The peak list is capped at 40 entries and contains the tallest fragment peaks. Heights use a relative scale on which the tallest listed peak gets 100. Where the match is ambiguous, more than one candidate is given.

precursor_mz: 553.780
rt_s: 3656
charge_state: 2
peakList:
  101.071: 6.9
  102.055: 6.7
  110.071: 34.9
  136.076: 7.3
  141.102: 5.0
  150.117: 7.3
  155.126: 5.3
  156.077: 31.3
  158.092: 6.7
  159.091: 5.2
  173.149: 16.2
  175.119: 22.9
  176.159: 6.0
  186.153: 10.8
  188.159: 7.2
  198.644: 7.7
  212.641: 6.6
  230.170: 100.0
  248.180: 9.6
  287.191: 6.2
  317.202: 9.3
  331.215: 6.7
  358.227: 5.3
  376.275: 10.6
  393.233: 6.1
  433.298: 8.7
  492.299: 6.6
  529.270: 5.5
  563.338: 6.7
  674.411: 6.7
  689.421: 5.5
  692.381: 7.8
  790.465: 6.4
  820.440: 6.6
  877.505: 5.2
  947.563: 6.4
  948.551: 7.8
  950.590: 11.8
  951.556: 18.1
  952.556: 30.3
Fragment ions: 156.077 is y1 +H, 393.233 is b1 +[TMT6plex]-Y, 492.299 is b2 +V, 563.338 is b3 +A, 692.381 is b4 +E, 820.440 is b5 +Q, 101.071 is imm Q, 102.055 is imm E, 110.071 is imm H, 136.076 is imm Y, 230.170 is whole tag
Match: [TMT6plex]-YVAEQMH 0.99
Matched intensity: 45%
From protein: Carbonic anhydrase (CA6, B7X749)
Neutral mass: 1105.545 Da
Residues the ladder does not order: none

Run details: The origin of the sample is Equus caballus. Sample details: material: saliva; mixed conditions: acute abdominal disease and healthy horses with pooled internal standard. Proteolytic enzyme: trypsin. MS instrument: Q Exactive Plus.